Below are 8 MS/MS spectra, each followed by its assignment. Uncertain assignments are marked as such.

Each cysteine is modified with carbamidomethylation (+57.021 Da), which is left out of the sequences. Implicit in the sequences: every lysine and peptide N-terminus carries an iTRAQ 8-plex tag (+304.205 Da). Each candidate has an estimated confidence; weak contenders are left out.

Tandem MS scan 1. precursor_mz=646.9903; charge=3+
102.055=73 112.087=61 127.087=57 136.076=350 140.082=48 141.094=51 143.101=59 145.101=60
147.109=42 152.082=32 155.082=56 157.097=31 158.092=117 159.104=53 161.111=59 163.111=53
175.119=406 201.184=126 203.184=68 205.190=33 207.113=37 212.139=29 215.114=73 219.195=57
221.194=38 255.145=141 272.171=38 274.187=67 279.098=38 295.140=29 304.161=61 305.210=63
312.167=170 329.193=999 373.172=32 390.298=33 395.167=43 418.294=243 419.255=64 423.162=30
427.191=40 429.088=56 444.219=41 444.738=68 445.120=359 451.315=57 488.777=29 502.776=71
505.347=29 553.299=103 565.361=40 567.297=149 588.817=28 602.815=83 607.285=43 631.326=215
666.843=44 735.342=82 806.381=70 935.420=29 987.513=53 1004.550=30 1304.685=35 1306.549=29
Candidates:
- IFRD(-18.01)GEEAGAYDGPR | tentative, 60%
- IFRDGE(-18.01)EAGAYDGPR | speculative, 30%
Same sequence; the site is what is uncertain.
Annotated peaks under the best match:
102.055=73[E immonium] 112.087=61[R-NH3 immonium] 127.087=57[int GP-CO] 136.076=350[Y immonium] 140.082=48[none] 141.094=51[none] 143.101=59[none] 145.101=60[none]
147.109=42[none] 152.082=32[none] 155.082=56[int GP] 157.097=31[none] 158.092=117[y_1-NH3] 159.104=53[none] 161.111=59[none] 163.111=53[none]
175.119=406[y_1] 201.184=126[none] 203.184=68[none] 205.190=33[none] 207.113=37[none] 212.139=29[none] 215.114=73[none] 219.195=57[none]
221.194=38[none] 255.145=141[y_2-NH3] 272.171=38[y_2] 274.187=67[none] 279.098=38[int YD] 295.140=29[y_5-H2O++] 304.161=61[none] 305.210=63[cleaved tag]
312.167=170[y_3-NH3] 329.193=999[y_3] 373.172=32[none] 390.298=33[a_1] 395.167=43[none] 418.294=243[b_1] 419.255=64[none] 423.162=30[none]
427.191=40[y_4-NH3] 429.088=56[none] 444.219=41[y_4] 444.738=68[none] 445.120=359[none] 451.315=57[none] 488.777=29[none] 502.776=71[b_6++]
505.347=29[none] 553.299=103[none] 565.361=40[b_2] 567.297=149[b_7++] 588.817=28[none] 602.815=83[b_8++] 607.285=43[y_5] 631.326=215[b_9++]
666.843=44[b_10++] 735.342=82[y_7] 806.381=70[y_8] 935.420=29[y_9] 987.513=53[b_6-NH3] 1004.550=30[b_6] 1304.685=35[none] 1306.549=29[none]

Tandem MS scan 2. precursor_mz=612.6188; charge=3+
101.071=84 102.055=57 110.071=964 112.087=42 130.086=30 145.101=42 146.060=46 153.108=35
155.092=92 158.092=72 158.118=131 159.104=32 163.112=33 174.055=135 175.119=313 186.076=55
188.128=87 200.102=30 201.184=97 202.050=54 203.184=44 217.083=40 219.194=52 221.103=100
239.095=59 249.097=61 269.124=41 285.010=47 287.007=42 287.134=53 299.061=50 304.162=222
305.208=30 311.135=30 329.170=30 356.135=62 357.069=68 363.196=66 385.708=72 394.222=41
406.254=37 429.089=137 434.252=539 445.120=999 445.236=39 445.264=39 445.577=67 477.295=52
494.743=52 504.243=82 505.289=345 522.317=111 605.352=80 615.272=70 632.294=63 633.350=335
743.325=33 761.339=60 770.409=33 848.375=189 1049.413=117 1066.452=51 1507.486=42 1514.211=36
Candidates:
- EAQHW(+31.99)SEQAEER | good, 90%
Mass error: -2.3 ppm | Residues the ladder does not order: A9-E10
Annotated peaks:
101.071=84[Q immonium] 102.055=57[E immonium] 110.071=964[H immonium] 112.087=42[R-NH3 immonium] 130.086=30[none] 145.101=42[none] 146.060=46[none] 153.108=35[none]
155.092=92[none] 158.092=72[y_1-NH3] 158.118=131[none] 159.104=32[none] 163.112=33[none] 174.055=135[none] 175.119=313[y_1] 186.076=55[none]
188.128=87[none] 200.102=30[int AQ] 201.184=97[none] 202.050=54[none] 203.184=44[none] 217.083=40[int SE] 219.194=52[none] 221.103=100[none]
239.095=59[none] 249.097=61[none] 269.124=41[none] 285.010=47[none] 287.007=42[none] 287.134=53[y_2-NH3] 299.061=50[none] 304.162=222[y_2]
305.208=30[cleaved tag] 311.135=30[none] 329.170=30[none] 356.135=62[int HW(+31.99)] 357.069=68[none] 363.196=66[none] 385.708=72[b_4++] 394.222=41[none]
406.254=37[a_1] 429.089=137[none] 434.252=539[b_1] 445.120=999[none] 445.236=39[none] 445.264=39[none] 445.577=67[none] 477.295=52[a_2]
494.743=52[b_5++] 504.243=82[y_4] 505.289=345[b_2] 522.317=111[none] 605.352=80[a_3] 615.272=70[y_5-NH3] 632.294=63[y_5] 633.350=335[b_3]
743.325=33[y_6-H2O] 761.339=60[y_6] 770.409=33[b_4] 848.375=189[y_7] 1049.413=117[y_8-NH3] 1066.452=51[y_8] 1507.486=42[none] 1514.211=36[none]

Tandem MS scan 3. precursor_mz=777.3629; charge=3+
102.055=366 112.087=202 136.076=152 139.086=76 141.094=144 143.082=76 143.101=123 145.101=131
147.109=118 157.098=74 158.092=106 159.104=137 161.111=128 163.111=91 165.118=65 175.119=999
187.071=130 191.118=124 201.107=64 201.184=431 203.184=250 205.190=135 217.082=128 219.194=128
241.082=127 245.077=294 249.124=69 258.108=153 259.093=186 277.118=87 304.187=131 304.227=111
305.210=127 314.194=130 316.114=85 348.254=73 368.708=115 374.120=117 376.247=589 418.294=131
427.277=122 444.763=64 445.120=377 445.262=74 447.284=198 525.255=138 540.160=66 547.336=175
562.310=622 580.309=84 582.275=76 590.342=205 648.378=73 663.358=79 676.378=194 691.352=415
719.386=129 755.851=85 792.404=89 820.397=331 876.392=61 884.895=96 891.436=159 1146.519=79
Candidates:
- AADEEAFED(-18.01)NSEEYIRR | tentative, 40%
- AADEEAFEDNS(-18.01)EEYIRR | speculative, 30%
- AADEEAFEDNSE(-18.01)EYIRR | speculative, 20%
- other | speculative, 10%
Same sequence; the site is what is uncertain.
Annotated peaks under the best match:
102.055=366[E immonium] 112.087=202[R-NH3 immonium] 136.076=152[Y immonium] 139.086=76[none] 141.094=144[none] 143.082=76[none] 143.101=123[none] 145.101=131[none]
147.109=118[none] 157.098=74[none] 158.092=106[y_1-NH3] 159.104=137[none] 161.111=128[none] 163.111=91[none] 165.118=65[none] 175.119=999[y_1]
187.071=130[int AD] 191.118=124[none] 201.107=64[none] 201.184=431[none] 203.184=250[none] 205.190=135[none] 217.082=128[int SE] 219.194=128[none]
241.082=127[int EE-H2O] 245.077=294[int DE] 249.124=69[int FE-CO] 258.108=153[none] 259.093=186[int EE] 277.118=87[int FE] 304.187=131[y_4++] 304.227=111[none]
305.210=127[cleaved tag] 314.194=130[y_2-NH3] 316.114=85[int ADE] 348.254=73[a_1] 368.708=115[y_5++] 374.120=117[int DEE] 376.247=589[b_1] 418.294=131[none]
427.277=122[y_3-NH3] 444.763=64[none] 445.120=377[none] 445.262=74[none] 447.284=198[b_2] 525.255=138[y_8-NH3++] 540.160=66[none] 547.336=175[none]
562.310=622[b_3] 580.309=84[none] 582.275=76[y_9++] 590.342=205[y_4-NH3] 648.378=73[none] 663.358=79[a_4] 676.378=194[none] 691.352=415[b_4]
719.386=129[y_5-NH3] 755.851=85[y_12++] 792.404=89[a_5] 820.397=331[b_5] 876.392=61[none] 884.895=96[y_14++] 891.436=159[b_6] 1146.519=79[y_9-NH3]

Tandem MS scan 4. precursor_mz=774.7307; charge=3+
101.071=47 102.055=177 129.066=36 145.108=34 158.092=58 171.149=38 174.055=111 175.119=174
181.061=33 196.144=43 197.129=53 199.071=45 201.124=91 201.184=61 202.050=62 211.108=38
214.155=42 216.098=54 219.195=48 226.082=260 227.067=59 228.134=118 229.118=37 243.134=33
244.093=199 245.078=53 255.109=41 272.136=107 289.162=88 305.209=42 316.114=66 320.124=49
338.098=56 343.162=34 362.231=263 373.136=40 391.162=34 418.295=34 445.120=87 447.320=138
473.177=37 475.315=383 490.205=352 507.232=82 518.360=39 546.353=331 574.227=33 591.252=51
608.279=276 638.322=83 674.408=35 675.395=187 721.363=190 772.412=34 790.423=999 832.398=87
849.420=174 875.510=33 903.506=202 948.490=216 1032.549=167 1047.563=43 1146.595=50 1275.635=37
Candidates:
- GLAEDIENEVVQITW(+31.99)NR | good, 90%
Mass error: -4.4 ppm | Residues the ladder does not order: none
Annotated peaks:
101.071=47[Q immonium] 102.055=177[E immonium] 129.066=36[none] 145.108=34[none] 158.092=58[y_1-NH3] 171.149=38[none] 174.055=111[none] 175.119=174[y_1]
181.061=33[none] 196.144=43[none] 197.129=53[none] 199.071=45[none] 201.124=91[int DI-CO] 201.184=61[none] 202.050=62[none] 211.108=38[none]
214.155=42[none] 216.098=54[int EN-CO] 219.195=48[none] 226.082=260[int EN-H2O] 227.067=59[int ED-H2O] 228.134=118[int VQ] 229.118=37[int DI] 243.134=33[int IE]
244.093=199[int EN] 245.078=53[int ED] 255.109=41[none] 272.136=107[y_2-NH3] 289.162=88[y_2] 305.209=42[cleaved tag] 316.114=66[int AED] 320.124=49[int TW(+31.99)]
338.098=56[none] 343.162=34[int NEV] 362.231=263[b_1] 373.136=40[int ENE] 391.162=34[none] 418.295=34[none] 445.120=87[none] 447.320=138[a_2]
473.177=37[none] 475.315=383[b_2] 490.205=352[y_3-NH3] 507.232=82[y_3] 518.360=39[a_3] 546.353=331[b_3] 574.227=33[none] 591.252=51[y_4-NH3]
608.279=276[y_4] 638.322=83[none] 674.408=35[none] 675.395=187[b_4] 721.363=190[y_5] 772.412=34[b_5-H2O] 790.423=999[b_5] 832.398=87[y_6-NH3]
849.420=174[y_6] 875.510=33[a_6] 903.506=202[b_6] 948.490=216[y_7] 1032.549=167[b_7] 1047.563=43[y_8] 1146.595=50[b_8] 1275.635=37[b_9]

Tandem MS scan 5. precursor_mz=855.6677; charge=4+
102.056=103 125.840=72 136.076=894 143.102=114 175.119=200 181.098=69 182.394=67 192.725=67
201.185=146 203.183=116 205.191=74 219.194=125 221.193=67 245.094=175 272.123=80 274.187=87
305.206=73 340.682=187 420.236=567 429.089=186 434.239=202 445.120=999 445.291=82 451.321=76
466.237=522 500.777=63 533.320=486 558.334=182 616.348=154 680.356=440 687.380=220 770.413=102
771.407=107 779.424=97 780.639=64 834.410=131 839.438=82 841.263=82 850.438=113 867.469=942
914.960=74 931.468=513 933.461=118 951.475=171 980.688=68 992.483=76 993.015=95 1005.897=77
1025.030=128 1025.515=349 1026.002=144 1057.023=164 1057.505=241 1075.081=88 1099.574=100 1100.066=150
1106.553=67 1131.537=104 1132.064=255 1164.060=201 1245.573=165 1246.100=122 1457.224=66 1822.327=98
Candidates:
- DLMVGDEASELRSM(+31.99)LEVNYPM(+15.99)ENGIVR | speculative, 20%
- DLM(+31.99)VGDEASELRSMLEVNYPM(+15.99)ENGIVR | speculative, 15%
- other | fair, 65%
Same sequence; the site is what is uncertain.
Annotated peaks under the best match:
102.056=103[E immonium] 125.840=72[none] 136.076=894[Y immonium] 143.102=114[none] 175.119=200[y_1] 181.098=69[none] 182.394=67[none] 192.725=67[none]
201.185=146[none] 203.183=116[none] 205.191=74[none] 219.194=125[none] 221.193=67[none] 245.094=175[none] 272.123=80[int VGD] 274.187=87[y_2]
305.206=73[none] 340.682=187[none] 420.236=567[b_1] 429.089=186[none] 434.239=202[y_8-CH4SO++] 445.120=999[none] 445.291=82[none] 451.321=76[none]
466.237=522[y_8++] 500.777=63[none] 533.320=486[b_2] 558.334=182[y_5] 616.348=154[none] 680.356=440[none] 687.380=220[y_6] 770.413=102[y_7-CH4SO]
771.407=107[none] 779.424=97[none] 780.639=64[none] 834.410=131[y_7] 839.438=82[none] 841.263=82[none] 850.438=113[none] 867.469=942[y_8-CH4SO]
914.960=74[none] 931.468=513[y_8] 933.461=118[none] 951.475=171[none] 980.688=68[none] 992.483=76[b_15++] 993.015=95[none] 1005.897=77[none]
1025.030=128[none] 1025.515=349[none] 1026.002=144[y_17-H2O++] 1057.023=164[b_16++] 1057.505=241[none] 1075.081=88[none] 1099.574=100[none] 1100.066=150[none]
1106.553=67[b_17++] 1131.537=104[none] 1132.064=255[none] 1164.060=201[none] 1245.573=165[none] 1246.100=122[none] 1457.224=66[none] 1822.327=98[none]

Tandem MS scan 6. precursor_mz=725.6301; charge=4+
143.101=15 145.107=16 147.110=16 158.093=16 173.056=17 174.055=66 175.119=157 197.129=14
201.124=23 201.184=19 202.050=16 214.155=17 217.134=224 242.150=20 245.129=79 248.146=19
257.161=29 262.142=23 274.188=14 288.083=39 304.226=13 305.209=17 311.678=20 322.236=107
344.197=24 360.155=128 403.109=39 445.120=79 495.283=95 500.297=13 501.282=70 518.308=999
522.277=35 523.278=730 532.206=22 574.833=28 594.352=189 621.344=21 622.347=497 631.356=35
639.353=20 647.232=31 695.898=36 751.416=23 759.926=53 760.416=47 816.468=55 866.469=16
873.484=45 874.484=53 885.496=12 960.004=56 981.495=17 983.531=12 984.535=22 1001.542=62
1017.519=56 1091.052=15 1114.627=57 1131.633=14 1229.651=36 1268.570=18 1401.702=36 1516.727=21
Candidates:
- W(+31.99)VPFDGDDIQLEFVRIDPFVR | good, 90%
Mass error: +1.9 ppm | Residues the ladder does not order: G6-D8, F13-D17, P18-F19
Annotated peaks:
143.101=15[none] 145.107=16[none] 147.110=16[none] 158.093=16[y_1-NH3] 173.056=17[int DG] 174.055=66[none] 175.119=157[y_1] 197.129=14[int VP]
201.124=23[none] 201.184=19[none] 202.050=16[none] 214.155=17[int IQ-CO] 217.134=224[int PF-CO] 242.150=20[int IQ] 245.129=79[int PF] 248.146=19[none]
257.161=29[y_2-NH3] 262.142=23[none] 274.188=14[y_2] 288.083=39[int DGD] 304.226=13[none] 305.209=17[cleaved tag] 311.678=20[none] 322.236=107[none]
344.197=24[int VPF] 360.155=128[int PFD] 403.109=39[int DGDD] 445.120=79[none] 495.283=95[a_1] 500.297=13[y_4-H2O] 501.282=70[none] 518.308=999[y_4]
522.277=35[none] 523.278=730[b_1] 532.206=22[int PFDGD] 574.833=28[y_9++] 594.352=189[a_2] 621.344=21[none] 622.347=497[b_2] 631.356=35[none]
639.353=20[y_10++] 647.232=31[int PFDGDD] 695.898=36[y_11++] 751.416=23[y_12-NH3++] 759.926=53[y_12++] 760.416=47[y_12++ M+1] 816.468=55[y_13++] 866.469=16[b_4]
873.484=45[none] 874.484=53[none] 885.496=12[y_7-NH3] 960.004=56[y_16++] 981.495=17[b_5] 983.531=12[none] 984.535=22[none] 1001.542=62[none]
1017.519=56[y_17++] 1091.052=15[y_18++] 1114.627=57[none] 1131.633=14[y_9-NH3] 1229.651=36[none] 1268.570=18[b_8] 1401.702=36[none] 1516.727=21[none]

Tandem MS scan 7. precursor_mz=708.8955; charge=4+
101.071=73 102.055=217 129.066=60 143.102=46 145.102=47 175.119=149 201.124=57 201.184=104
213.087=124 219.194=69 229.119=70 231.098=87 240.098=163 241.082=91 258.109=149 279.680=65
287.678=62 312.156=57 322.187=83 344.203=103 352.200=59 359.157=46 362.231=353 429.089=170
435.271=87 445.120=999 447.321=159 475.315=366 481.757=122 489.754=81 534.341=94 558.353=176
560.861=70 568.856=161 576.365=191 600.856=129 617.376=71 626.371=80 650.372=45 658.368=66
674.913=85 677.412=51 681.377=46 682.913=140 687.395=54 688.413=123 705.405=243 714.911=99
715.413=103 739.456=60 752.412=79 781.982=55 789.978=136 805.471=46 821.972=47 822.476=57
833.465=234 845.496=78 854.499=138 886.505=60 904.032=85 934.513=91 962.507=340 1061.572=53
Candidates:
- GLTEQEVETILDKAM(+31.99)VLFR | good, 90%
Mass error: -1.2 ppm | Residues the ladder does not order: T9-I10, K13-M15
Annotated peaks:
101.071=73[Q immonium] 102.055=217[E immonium] 129.066=60[none] 143.102=46[none] 145.102=47[none] 175.119=149[y_1] 201.124=57[none] 201.184=104[none]
213.087=124[none] 219.194=69[none] 229.119=70[none] 231.098=87[none] 240.098=163[none] 241.082=91[none] 258.109=149[none] 279.680=65[none]
287.678=62[none] 312.156=57[none] 322.187=83[y_2] 344.203=103[none] 352.200=59[none] 359.157=46[int TEQ] 362.231=353[b_1] 429.089=170[none]
435.271=87[y_3] 445.120=999[none] 447.321=159[a_2] 475.315=366[b_2] 481.757=122[none] 489.754=81[none] 534.341=94[y_4] 558.353=176[b_3-H2O]
560.861=70[none] 568.856=161[none] 576.365=191[b_3] 600.856=129[y_7++] 617.376=71[none] 626.371=80[none] 650.372=45[none] 658.368=66[y_8++]
674.913=85[none] 677.412=51[a_4] 681.377=46[none] 682.913=140[none] 687.395=54[b_4-H2O] 688.413=123[none] 705.405=243[b_4] 714.911=99[y_9++]
715.413=103[y_9++ M+1] 739.456=60[none] 752.412=79[none] 781.982=55[none] 789.978=136[none] 805.471=46[a_5] 821.972=47[y_11++] 822.476=57[y_11++ M+1]
833.465=234[b_5] 845.496=78[none] 854.499=138[none] 886.505=60[y_12++] 904.032=85[none] 934.513=91[a_6] 962.507=340[b_6] 1061.572=53[b_7]

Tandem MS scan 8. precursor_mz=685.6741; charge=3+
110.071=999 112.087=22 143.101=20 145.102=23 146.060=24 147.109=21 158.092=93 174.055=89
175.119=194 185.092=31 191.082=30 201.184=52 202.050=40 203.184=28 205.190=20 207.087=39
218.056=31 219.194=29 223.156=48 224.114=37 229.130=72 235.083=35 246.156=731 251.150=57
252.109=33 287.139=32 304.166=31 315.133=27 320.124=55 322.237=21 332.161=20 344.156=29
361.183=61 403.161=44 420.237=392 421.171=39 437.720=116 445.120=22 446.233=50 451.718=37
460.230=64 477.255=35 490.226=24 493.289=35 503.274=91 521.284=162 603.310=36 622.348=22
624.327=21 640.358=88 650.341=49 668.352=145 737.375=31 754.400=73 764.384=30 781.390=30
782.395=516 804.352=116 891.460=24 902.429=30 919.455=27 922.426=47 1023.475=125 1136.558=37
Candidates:
- DTFNHLTTW(+31.99)LEDAR | good, 90%
Mass error: -0.3 ppm | Residues the ladder does not order: T8-W9
Annotated peaks:
110.071=999[H immonium] 112.087=22[R-NH3 immonium] 143.101=20[none] 145.102=23[none] 146.060=24[none] 147.109=21[none] 158.092=93[y_1-NH3] 174.055=89[none]
175.119=194[y_1] 185.092=31[none] 191.082=30[none] 201.184=52[none] 202.050=40[none] 203.184=28[none] 205.190=20[none] 207.087=39[none]
218.056=31[none] 219.194=29[none] 223.156=48[int HL-CO] 224.114=37[int NH-CO] 229.130=72[y_2-NH3] 235.083=35[none] 246.156=731[y_2] 251.150=57[int HL]
252.109=33[int NH] 287.139=32[none] 304.166=31[int W(+31.99)L-CO] 315.133=27[none] 320.124=55[int TW(+31.99)] 322.237=21[none] 332.161=20[int W(+31.99)L] 344.156=29[y_3-NH3]
361.183=61[y_3] 403.161=44[int TTW(+31.99)-H2O] 420.237=392[b_1] 421.171=39[int TTW(+31.99)] 437.720=116[none] 445.120=22[none] 446.233=50[none] 451.718=37[b_5-NH3++]
460.230=64[b_5++] 477.255=35[none] 490.226=24[y_4] 493.289=35[a_2] 503.274=91[b_2-H2O] 521.284=162[b_2] 603.310=36[y_5] 622.348=22[none]
624.327=21[none] 640.358=88[a_3] 650.341=49[b_3-H2O] 668.352=145[b_3] 737.375=31[none] 754.400=73[a_4] 764.384=30[b_4-H2O] 781.390=30[none]
782.395=516[b_4] 804.352=116[y_6-NH3] 891.460=24[a_5] 902.429=30[b_5-NH3] 919.455=27[b_5] 922.426=47[y_7] 1023.475=125[y_8] 1136.558=37[y_9]

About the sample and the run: The analysed material came from Rattus rattus. The protein sample was treated with trypsin for digestion. The peptide ions were fragmented by HCD; the mass spectrometer was LTQ Orbitrap Velos.